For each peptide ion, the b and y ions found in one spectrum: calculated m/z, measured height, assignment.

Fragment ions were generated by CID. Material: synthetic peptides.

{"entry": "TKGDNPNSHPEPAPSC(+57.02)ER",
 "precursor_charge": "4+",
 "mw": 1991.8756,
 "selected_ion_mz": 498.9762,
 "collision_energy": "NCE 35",
 "peak_mz": [144.089, 175.119, 230.150, 276.116, 287.171, 304.162, 307.151, 317.814, 324.642, 350.165, 360.161, 364.172, 393.179, 402.198, 407.688, 408.687, 422.856, 425.530, 449.209, 464.192, 473.208, 476.218, 481.560, 493.221, 510.571, 516.241, 521.735, 531.235, 551.224, 563.914, 589.265, 590.264, 613.294, 631.283, 637.792, 648.277, 673.310, 690.802, 719.314, 721.837, 727.337, 739.328, 765.353, 796.350, 814.369, 816.367, 845.368, 882.374, 945.409, 946.421, 951.428, 1042.462],
 "ab": [1, 1, 4, 1, 1, 1, 1, 1, 55, 1, 1, 1, 4, 7, 1, 2, 2, 30, 28, 18, 2, 6, 18, 23, 2, 6, 2, 2, 6, 1, 56, 9, 2, 14, 25, 25, 100, 1, 1, 1, 1, 1, 1, 1, 1, 1, 1, 1, 1, 1, 1, 1],
 "ann": ["b3++", "y1", "b2", "y4++", "b3", "y2", "b6++", "b9+++", "y5++", "b10+++", "y6++", "b7++", "b11+++", "b4", "b8++", "y7++", "y11+++", "b12+++", "b13+++", "y3", "y8++", "b9++", "b14+++", "y13+++", "b15+++", "b5", "y9++", "y14+++", "y4", "b16+++", "b11++", "y10++", "b6", "y17+++", "b12++", "y5", "b13++", "y12++", "y6", "b14++", "b7", "y13++", "b15++", "y14++", "b8", "y7", "b16++", "y16++", "y8", "y17++", "b9", "y9"]}

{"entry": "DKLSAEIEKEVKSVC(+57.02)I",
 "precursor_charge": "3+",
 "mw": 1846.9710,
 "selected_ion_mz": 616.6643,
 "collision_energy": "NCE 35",
 "peak_mz": [179.110, 244.129, 258.145, 292.133, 353.202, 357.213, 379.208, 391.201, 444.245, 478.233, 481.771, 507.777, 515.282, 546.292, 572.298, 602.834, 606.328, 621.832, 644.325, 667.355, 702.874, 705.396, 729.396, 746.390, 757.409, 778.930, 802.932, 834.439, 858.945, 866.979, 886.452, 962.534, 1014.547, 1091.577, 1143.589, 1204.661, 1242.658, 1333.703, 1370.753, 1404.740, 1491.772],
 "ab": [1, 5, 2, 6, 1, 8, 1, 1, 3, 4, 5, 3, 4, 4, 19, 21, 5, 3, 4, 5, 10, 8, 5, 64, 5, 15, 100, 9, 15, 2, 6, 2, 2, 1, 1, 1, 1, 1, 1, 1, 1],
 "ann": ["b3++", "b2", "b5++", "y2", "y6++", "b3", "b7++", "y3", "b4", "y4", "y8++", "b9++", "b5", "y9++", "b10++", "y10++", "y5", "b11++", "b6", "y11++", "y12++", "y6", "b13++", "y13++", "b7", "b14++", "y14++", "y7", "b15++", "y15++", "b8", "y8", "b9", "y9", "b10", "y10", "b11", "y11", "b12", "y12", "y13"]}

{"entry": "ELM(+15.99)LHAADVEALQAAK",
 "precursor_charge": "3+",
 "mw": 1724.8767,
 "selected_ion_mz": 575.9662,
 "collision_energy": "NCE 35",
 "peak_mz": [218.150, 243.134, 265.668, 289.187, 301.187, 320.660, 356.178, 365.708, 390.169, 391.697, 415.243, 417.246, 449.210, 472.756, 498.745, 503.253, 508.275, 530.330, 563.266, 598.784, 601.367, 612.323, 640.312, 655.326, 668.865, 711.349, 719.356, 730.409, 742.382, 754.874, 782.387, 790.393, 829.478, 897.413, 944.505, 996.482, 1015.542, 1125.525, 1196.562],
 "ab": [8, 2, 3, 21, 8, 1, 1, 11, 1, 4, 20, 43, 5, 8, 39, 3, 7, 67, 49, 22, 100, 4, 2, 21, 11, 2, 17, 94, 22, 25, 15, 56, 10, 8, 11, 7, 1, 1, 1],
 "ann": ["y2", "b2", "y5++", "y3", "y6++", "b5++", "b6++", "y7++", "b3", "b7++", "y8++", "y4", "b8++", "y9++", "b9++", "b4", "y10++", "y5", "b10++", "b11++", "y6", "y12++", "b5", "b12++", "y13++", "b6", "b13++", "y7", "y14++", "b14++", "b7", "b15++", "y8", "b8", "y9", "b9", "y10", "b10", "b11"]}

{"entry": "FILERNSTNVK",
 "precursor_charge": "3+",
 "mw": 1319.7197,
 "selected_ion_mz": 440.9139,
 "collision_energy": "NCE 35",
 "peak_mz": [147.113, 180.616, 246.181, 261.160, 274.656, 330.197, 331.677, 360.224, 374.244, 387.219, 409.728, 430.735, 461.272, 474.249, 481.259, 503.286, 530.791, 538.280, 548.304, 587.333, 587.814, 659.388, 662.347, 773.430, 818.448, 1060.575, 1075.553],
 "ab": [1, 1, 1, 9, 1, 1, 1, 1, 1, 1, 1, 1, 1, 5, 1, 1, 100, 1, 1, 5, 5, 1, 1, 1, 1, 1, 1],
 "ann": ["y1", "y3++", "y2", "b2", "y5++", "b5++", "y6++", "y3", "b3", "b6++", "y7++", "b7++", "y4", "y8++", "b8++", "b4", "y9++", "b9++", "y5", "y10++", "b10++", "b5", "y6", "b6", "y7", "y9", "b9"]}

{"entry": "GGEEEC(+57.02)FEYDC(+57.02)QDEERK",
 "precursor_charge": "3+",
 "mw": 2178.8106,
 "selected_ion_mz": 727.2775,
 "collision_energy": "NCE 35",
 "peak_mz": [244.093, 281.153, 303.214, 373.135, 402.696, 432.257, 482.711, 502.178, 540.225, 561.299, 621.756, 662.209, 676.326, 686.278, 759.812, 804.385, 809.277, 839.827, 904.349, 938.320, 964.415, 968.870, 1017.360, 1061.902, 1079.442, 1101.383, 1216.410, 1242.505, 1371.548, 1376.441, 1619.526],
 "ab": [4, 2, 2, 7, 1, 2, 10, 7, 12, 4, 31, 7, 2, 37, 52, 1, 7, 93, 100, 4, 2, 81, 11, 1, 1, 2, 3, 1, 1, 1, 1],
 "ann": ["b3", "y4++", "y2", "b4", "y6++", "y3", "y7++", "b5", "y8++", "y4", "y9++", "b6", "y5", "y10++", "y11++", "y6", "b7", "y12++", "y13++", "b8", "y7", "y14++", "b16++", "y16++", "y8", "b9", "b10", "y9", "y10", "b11", "b13"]}

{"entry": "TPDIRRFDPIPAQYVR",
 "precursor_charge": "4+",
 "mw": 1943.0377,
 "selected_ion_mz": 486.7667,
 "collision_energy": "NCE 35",
 "peak_mz": [175.119, 199.108, 219.129, 247.145, 274.187, 283.158, 292.164, 314.135, 334.510, 366.861, 367.203, 370.214, 423.745, 427.219, 437.251, 443.748, 454.582, 501.262, 506.616, 529.785, 544.311, 549.788, 557.626, 565.309, 582.653, 590.649, 603.319, 606.330, 615.004, 636.346, 681.370, 690.375, 733.399, 754.404, 759.420, 835.936, 873.476, 886.489, 943.536, 1001.516, 1058.563],
 "ab": [1, 1, 2, 1, 10, 4, 1, 1, 1, 1, 79, 1, 1, 1, 66, 1, 2, 4, 1, 1, 2, 12, 5, 31, 3, 2, 1, 100, 1, 3, 1, 42, 18, 15, 1, 1, 1, 1, 1, 1, 1],
 "ann": ["y1", "b2", "y3++", "b6+++", "y2", "y4++", "b5++", "b3", "b8+++", "b9+++", "y6++", "b6++", "y7++", "b4", "y3", "b7++", "y11+++", "b8++", "y12+++", "y9++", "y13+++", "b9++", "b14+++", "y4", "y14+++", "b15+++", "y10++", "b10++", "y15+++", "y5", "y11++", "b12++", "y6", "b13++", "y12++", "b14++", "y14++", "b7", "y8", "b8", "y9"]}

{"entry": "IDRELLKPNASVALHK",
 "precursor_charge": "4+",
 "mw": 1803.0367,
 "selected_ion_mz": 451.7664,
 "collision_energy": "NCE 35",
 "peak_mz": [133.090, 147.113, 189.792, 193.113, 199.132, 229.118, 234.650, 242.482, 280.496, 284.172, 284.184, 290.180, 314.177, 327.700, 355.545, 360.545, 363.219, 370.719, 384.224, 385.219, 393.240, 397.256, 413.235, 420.240, 430.935, 434.766, 446.258, 468.293, 473.949, 483.293, 507.631, 514.262, 525.982, 532.814, 540.314, 553.318, 564.325, 567.361, 575.833, 589.356, 619.349, 627.346, 645.898, 654.393, 668.883, 704.401, 710.420, 725.430, 740.430, 760.943, 788.470, 829.473, 839.473, 868.525, 936.526, 965.578],
 "ab": [1, 6, 1, 1, 5, 5, 18, 2, 1, 19, 19, 1, 4, 14, 7, 3, 4, 6, 7, 7, 7, 46, 33, 6, 37, 14, 3, 100, 3, 5, 7, 15, 25, 11, 18, 42, 88, 65, 100, 11, 82, 22, 2, 10, 23, 10, 2, 2, 42, 9, 1, 1, 1, 3, 2, 1],
 "ann": ["y3+++", "y1", "y5+++", "b3++", "y3++", "b2", "y4++", "y7+++", "y8+++", "y2", "y5++", "b7+++", "b5++", "y6++", "y10+++", "b9+++", "y7++", "b6++", "b10+++", "b3", "y11+++", "y3", "b11+++", "y8++", "y12+++", "b7++", "b12+++", "y4", "y13+++", "b8++", "b14+++", "b4", "y14+++", "y10++", "b9++", "b15+++", "y15+++", "y5", "b10++", "y11++", "b11++", "b5", "y12++", "y6", "b12++", "b13++", "y13++", "y7", "b6", "b14++", "y14++", "b15++", "y8", "b7", "y9", "b8"]}

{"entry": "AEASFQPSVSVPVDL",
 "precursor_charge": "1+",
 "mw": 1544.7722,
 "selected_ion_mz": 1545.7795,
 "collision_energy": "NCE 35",
 "peak_mz": [443.250, 506.225, 542.318, 629.350, 634.283, 728.419, 731.336, 815.451, 818.368, 912.504, 917.436, 1004.468, 1040.562, 1103.537, 1187.631, 1200.589, 1274.663, 1299.658, 1345.700, 1414.685, 1474.742],
 "ab": [3, 1, 1, 1, 7, 1, 2, 1, 2, 47, 31, 10, 8, 100, 3, 1, 2, 11, 3, 15, 1],
 "ann": ["y4", "b5", "y5", "y6", "b6", "y7", "b7", "y8", "b8", "y9", "b9", "b10", "y10", "b11", "y11", "b12", "y12", "b13", "y13", "b14", "y14"]}

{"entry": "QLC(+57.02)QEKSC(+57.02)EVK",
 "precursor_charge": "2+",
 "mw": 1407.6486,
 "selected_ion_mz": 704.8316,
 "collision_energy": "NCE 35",
 "peak_mz": [242.150, 246.181, 311.647, 375.224, 402.181, 440.216, 504.245, 530.239, 535.254, 584.260, 622.286, 631.779, 659.282, 750.381, 787.377, 874.409, 879.424, 1007.483, 1163.482, 1167.513, 1262.550, 1280.597],
 "ab": [6, 25, 3, 14, 3, 6, 14, 51, 39, 62, 60, 100, 86, 66, 20, 6, 36, 19, 14, 20, 24, 8],
 "ann": ["b2", "y2", "y5++", "y3", "b3", "y7++", "y8++", "b4", "y4", "y9++", "y5", "b10++", "b5", "y6", "b6", "b7", "y7", "y8", "b9", "y9", "b10", "y10"]}

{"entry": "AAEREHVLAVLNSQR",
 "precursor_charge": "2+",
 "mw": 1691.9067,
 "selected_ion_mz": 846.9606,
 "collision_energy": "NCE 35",
 "peak_mz": [272.124, 303.178, 390.210, 394.225, 397.201, 428.225, 450.767, 453.743, 489.262, 500.301, 504.252, 538.796, 557.268, 568.830, 595.338, 617.337, 633.352, 652.359, 694.327, 695.875, 711.402, 716.405, 759.905, 775.924, 787.442, 793.395, 811.442, 900.526, 906.479, 977.516, 999.595, 1076.585, 1136.653, 1189.669, 1265.696, 1303.712, 1390.744, 1421.797, 1518.802],
 "ab": [2, 2, 4, 1, 3, 12, 1, 6, 16, 1, 8, 8, 15, 3, 4, 23, 2, 5, 13, 7, 100, 19, 6, 5, 33, 19, 8, 58, 20, 25, 33, 33, 54, 18, 31, 12, 2, 1, 16],
 "ann": ["b3", "y2", "y3", "y7++", "b7++", "b4", "y8++", "b8++", "b9++", "y9++", "y4", "b10++", "b5", "y10++", "b11++", "y5", "y11++", "b12++", "b6", "b13++", "y12++", "y6", "b14++", "y13++", "y7", "b7", "y14++", "y8", "b8", "b9", "y9", "b10", "y10", "b11", "y11", "b12", "b13", "y12", "b14"]}

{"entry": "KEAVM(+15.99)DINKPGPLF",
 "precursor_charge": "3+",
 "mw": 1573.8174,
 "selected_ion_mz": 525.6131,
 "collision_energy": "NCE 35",
 "peak_mz": [166.086, 258.145, 279.170, 288.147, 329.182, 329.700, 345.660, 376.223, 386.721, 402.202, 428.250, 433.245, 443.263, 459.223, 500.777, 530.297, 574.294, 575.286, 600.308, 648.834, 658.392, 659.347, 690.313, 705.376, 723.869, 772.435, 803.397, 885.519, 917.440, 1000.546],
 "ab": [10, 1, 1, 5, 1, 1, 10, 2, 5, 42, 6, 4, 5, 9, 2, 3, 2, 8, 5, 4, 8, 4, 34, 78, 1, 100, 7, 2, 5, 2],
 "ann": ["y1", "b2", "y2", "b5++", "b3", "y6++", "b6++", "y3", "y7++", "b7++", "b4", "y4", "y8++", "b8++", "y9++", "y5", "y10++", "b5", "b11++", "b12++", "y6", "y12++", "b6", "b13++", "y13++", "y7", "b7", "y8", "b8", "y9"]}